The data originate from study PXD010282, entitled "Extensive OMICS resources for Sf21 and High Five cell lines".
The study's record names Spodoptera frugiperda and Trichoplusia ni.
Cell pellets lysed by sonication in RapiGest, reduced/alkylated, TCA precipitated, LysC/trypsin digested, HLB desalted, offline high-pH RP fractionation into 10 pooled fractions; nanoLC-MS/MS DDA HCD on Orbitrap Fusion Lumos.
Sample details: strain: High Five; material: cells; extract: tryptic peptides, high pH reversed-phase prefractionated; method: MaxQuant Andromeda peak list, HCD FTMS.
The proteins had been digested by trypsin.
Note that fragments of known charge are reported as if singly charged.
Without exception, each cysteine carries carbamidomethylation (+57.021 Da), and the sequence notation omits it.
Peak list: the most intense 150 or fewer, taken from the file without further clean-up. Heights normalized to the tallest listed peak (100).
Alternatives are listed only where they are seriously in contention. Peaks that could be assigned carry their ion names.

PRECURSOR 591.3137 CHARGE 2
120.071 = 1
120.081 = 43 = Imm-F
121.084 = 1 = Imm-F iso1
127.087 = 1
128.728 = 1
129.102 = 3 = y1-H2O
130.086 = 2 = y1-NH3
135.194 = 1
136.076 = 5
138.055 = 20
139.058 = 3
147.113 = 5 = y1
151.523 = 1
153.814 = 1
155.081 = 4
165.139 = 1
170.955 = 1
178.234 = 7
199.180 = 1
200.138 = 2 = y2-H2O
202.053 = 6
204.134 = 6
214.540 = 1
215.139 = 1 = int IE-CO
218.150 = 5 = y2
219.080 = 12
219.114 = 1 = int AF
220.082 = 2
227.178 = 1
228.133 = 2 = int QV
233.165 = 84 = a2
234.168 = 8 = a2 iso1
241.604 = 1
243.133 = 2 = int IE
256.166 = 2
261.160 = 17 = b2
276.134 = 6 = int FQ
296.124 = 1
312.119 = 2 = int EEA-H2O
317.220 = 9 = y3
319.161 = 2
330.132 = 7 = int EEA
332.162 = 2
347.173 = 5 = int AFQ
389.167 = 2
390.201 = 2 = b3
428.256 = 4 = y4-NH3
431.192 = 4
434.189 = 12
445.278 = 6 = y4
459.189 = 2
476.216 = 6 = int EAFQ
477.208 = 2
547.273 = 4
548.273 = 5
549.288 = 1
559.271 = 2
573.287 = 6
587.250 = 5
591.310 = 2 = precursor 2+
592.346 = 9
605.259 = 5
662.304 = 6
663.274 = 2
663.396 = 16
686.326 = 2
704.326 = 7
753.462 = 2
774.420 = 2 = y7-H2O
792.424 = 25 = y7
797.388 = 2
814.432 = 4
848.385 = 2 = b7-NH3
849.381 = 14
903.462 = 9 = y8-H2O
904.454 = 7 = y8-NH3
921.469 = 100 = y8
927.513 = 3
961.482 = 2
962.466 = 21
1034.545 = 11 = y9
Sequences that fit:
  FIEEAFQVAK | firm
Modifications: none; Molecular formula: C56H84N12O16; Monoisotopic mass: 1180.6128 Da; Mass error: +0.0 ppm; Explained intensity: 62%; Protein's organism: Trichoplusia ni; Measured neutral mass: 1180.613 Da